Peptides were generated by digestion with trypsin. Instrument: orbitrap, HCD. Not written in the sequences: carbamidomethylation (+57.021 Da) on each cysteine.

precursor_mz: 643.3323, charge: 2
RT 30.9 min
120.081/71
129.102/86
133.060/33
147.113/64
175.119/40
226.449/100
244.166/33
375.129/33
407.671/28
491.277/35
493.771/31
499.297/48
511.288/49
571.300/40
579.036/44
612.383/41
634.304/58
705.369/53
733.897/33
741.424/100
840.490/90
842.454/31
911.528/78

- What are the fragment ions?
  175.119 y1; 499.297 y4; 612.383 y5; 741.424 y6; 840.490 y7; 911.528 y8; 375.129 b3; 511.288 y9-18^2

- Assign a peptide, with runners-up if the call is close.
  MDQAVELPVQR [0.99]

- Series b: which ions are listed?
  b3.

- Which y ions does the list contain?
  y1, y4, y5, y6, y7 and y8.

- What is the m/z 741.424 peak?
  You are looking at y6 at m/z 741.424, which corresponds to the last 6 residues (ELPVQR), charge 1+.